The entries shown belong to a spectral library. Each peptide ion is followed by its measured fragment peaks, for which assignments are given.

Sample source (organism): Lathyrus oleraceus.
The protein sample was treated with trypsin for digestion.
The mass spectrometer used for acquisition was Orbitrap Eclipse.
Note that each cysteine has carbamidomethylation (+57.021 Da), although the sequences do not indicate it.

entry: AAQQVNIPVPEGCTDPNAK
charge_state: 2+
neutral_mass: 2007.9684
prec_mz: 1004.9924
peak_mz: [1611.783, 1512.717, 1511.721, 1495.694, 1398.671, 1397.669, 1285.591, 1284.588, 1267.574, 1266.580, 1188.540, 1187.536, 1139.487, 1089.469, 1088.466, 1071.450, 1070.453, 987.440, 969.441, 942.361, 871.328, 862.373, 856.350, 805.351, 746.262, 728.255, 725.393, 708.370, 707.380, 691.348, 680.376, 660.229, 654.353, 645.320, 642.219, 626.326, 617.219, 612.310, 609.310, 597.335, 595.286, 589.224, 583.324, 580.311, 578.263, 567.294, 566.300, 550.266, 544.274, 536.307, 524.246, 509.273, 498.267, 481.242, 480.252, 470.272, 470.152, 455.258, 453.246, 453.209, 453.127, 444.153, 438.236, 429.245, 427.228, 412.219, 410.204, 399.198, 392.144, 389.239, 371.222, 370.208, 356.193, 355.123, 342.177, 339.165, 328.161, 327.203, 325.188, 325.150, 311.171, 299.171, 288.166, 283.139, 277.117, 271.139, 260.196, 257.124, 240.098, 239.113, 228.134, 227.101, 214.118, 212.102, 200.138, 200.102, 147.112, 143.081, 129.101, 115.086]
intensity: [38, 136, 45, 20, 82, 39, 1000, 570, 43, 16, 35, 23, 26, 500, 462, 53, 37, 19, 26, 32, 17, 101, 184, 22, 57, 17, 169, 72, 27, 19, 28, 243, 18, 25, 24, 27, 100, 83, 18, 30, 66, 42, 16, 18, 21, 53, 53, 20, 31, 73, 19, 17, 139, 42, 21, 29, 147, 23, 19, 25, 18, 19, 25, 328, 23, 24, 28, 138, 19, 29, 22, 29, 28, 22, 57, 37, 42, 18, 17, 23, 18, 24, 54, 23, 43, 80, 49, 120, 52, 27, 44, 21, 21, 19, 34, 21, 20, 22, 22, 18]
assignment: [null, null, "y14", null, null, "y13", null, "y12", null, "y12-H2O", null, "y11", null, "y10 isotope", "y10", "y10-NH3", "y10-H2O", null, null, null, null, "y8", null, "y7", null, null, "b7", "b7-NH3", "b7-H2O", null, null, "internal PEGCTD", null, "y6", null, null, null, "b6", null, null, "b6-NH3", null, null, null, null, null, null, null, "y5", null, null, null, "b5", "b5-NH3", "b5-H2O", "a5", null, "internal QVNI", null, null, null, "internal PEGC", null, "y4", "internal AQQV", "y4-NH3", null, "b4", null, null, null, null, "internal QQV", null, "internal QVN", null, "internal AQQ", "internal VNI", "internal NIP", null, null, null, null, "internal PNA", null, "b3", null, null, null, null, null, null, null, null, "y2-H2O", null, "y1", "b2", "y1-H2O", "a2"]
Chance of being right: 99%

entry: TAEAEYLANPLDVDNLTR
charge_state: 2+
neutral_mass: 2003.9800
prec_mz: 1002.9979
peak_mz: [1704.864, 1633.826, 1632.825, 1504.784, 1503.783, 1487.732, 1341.722, 1340.718, 1324.685, 1239.602, 1238.601, 1228.639, 1227.635, 1210.609, 1167.577, 1157.601, 1156.597, 1139.578, 1138.590, 1043.558, 1042.556, 1042.357, 1026.528, 1025.537, 1024.543, 994.522, 963.444, 947.426, 946.476, 945.491, 882.481, 875.385, 850.403, 849.402, 832.412, 831.386, 778.365, 760.353, 750.366, 736.316, 733.346, 717.391, 702.353, 677.316, 665.280, 649.320, 647.270, 637.282, 631.312, 629.257, 620.259, 618.323, 606.276, 588.270, 578.280, 576.232, 570.277, 564.235, 548.274, 536.237, 522.284, 518.225, 503.295, 502.216, 493.196, 491.220, 484.206, 477.237, 475.187, 474.220, 465.200, 457.193, 447.190, 420.177, 413.166, 406.199, 401.168, 389.253, 388.188, 373.172, 364.151, 355.162, 330.130, 326.172, 313.187, 312.120, 302.135, 293.115, 284.125, 277.156, 276.167, 272.124, 249.160, 201.087, 183.077, 175.119, 173.092, 155.081, 145.097, 136.076]
intensity: [39, 91, 22, 314, 96, 19, 455, 225, 19, 27, 18, 741, 486, 38, 22, 600, 467, 67, 17, 1000, 958, 17, 24, 53, 27, 17, 17, 33, 32, 48, 20, 20, 48, 46, 147, 43, 76, 62, 27, 22, 22, 199, 16, 37, 108, 33, 100, 35, 39, 17, 34, 96, 28, 20, 37, 24, 17, 22, 21, 25, 21, 23, 211, 110, 22, 19, 111, 27, 23, 30, 33, 22, 27, 20, 18, 18, 35, 23, 21, 111, 79, 52, 38, 16, 17, 34, 128, 30, 39, 23, 58, 47, 23, 81, 19, 53, 115, 18, 77, 36]
assignment: [null, null, "y14", null, "y13", null, null, "y12", null, null, null, null, "y11", "y11-NH3", null, "y10 isotope", "y10", "y10-NH3", "y10-H2O", "y9 isotope", "y9", null, null, "y9-NH3", "y9-H2O", null, "b9", null, null, null, null, null, "b8 isotope", "b8", "y7", "b8-H2O", "b7", "b7-H2O", "a7", null, null, "y6", null, null, "b6", null, "b6-H2O", "a6", null, null, null, "y5", null, null, null, null, null, null, null, null, null, null, "y4", "b5", "internal EAEY", null, "b5-H2O", "internal AEYL", null, "a5", null, null, null, null, null, "internal EYL", "internal AEAE", "y3", "internal EYL-H2O", "b4", "internal AEY", "b4-H2O", "internal EAE", "internal PLD", null, "internal EAE-H2O", "b3", "internal EY", "b3-H2O", "internal YL", "y2", "internal AEA", "internal YL-CO", "internal AE", "internal AE-H2O", "y1", "b2", "b2-H2O", "a2", "imm Y"]
Chance of being right: 99%

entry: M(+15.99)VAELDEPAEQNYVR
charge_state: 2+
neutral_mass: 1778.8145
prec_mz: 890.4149
peak_mz: [1551.342, 1533.716, 1463.656, 1462.676, 1444.653, 1333.635, 1220.553, 1203.530, 1105.525, 1088.535, 1087.511, 1012.421, 976.483, 959.451, 881.442, 879.432, 872.439, 821.892, 808.398, 804.340, 707.265, 679.354, 675.304, 657.355, 643.946, 611.308, 562.217, 560.278, 558.241, 551.295, 540.240, 538.242, 532.282, 488.743, 461.208, 447.192, 437.247, 429.197, 383.194, 372.160, 358.158, 318.188, 318.148, 314.171, 310.139, 274.187, 254.151, 247.111, 226.119, 219.116, 211.144, 201.087, 183.114, 175.119, 173.092, 155.117, 148.915, 148.906, 147.113, 135.458, 129.102, 121.039]
intensity: [20, 256, 29, 241, 53, 431, 606, 21, 361, 21, 60, 20, 1000, 36, 43, 63, 44, 23, 77, 23, 30, 128, 41, 29, 17, 20, 26, 39, 18, 62, 18, 18, 32, 18, 18, 179, 26, 27, 36, 30, 22, 24, 332, 34, 22, 26, 63, 319, 30, 496, 14, 46, 26, 65, 21, 93, 21, 40, 15, 12, 30, 16]
assignment: [null, "y13", null, "y12", "y12-H2O", "y11", "y10", "y10-NH3", "y9", null, "y9-H2O", null, "y8", "y8-NH3", null, "y7", null, null, "y6", "b7", null, "y5", "b6", null, null, null, null, "b5", null, "y4", "internal PAEQN", null, "a5", "y8 2+", null, "b4", "y3", "internal AELD", "b4-CH4SO", null, "internal ELD", null, "b3", "internal AEL", null, "y2", "b3-CH4SO", "b2", null, "a2", null, "internal AE", "b2-CH4SO", "y1", "internal AE-CO", null, null, null, null, null, null, null]
Chance of being right: 99%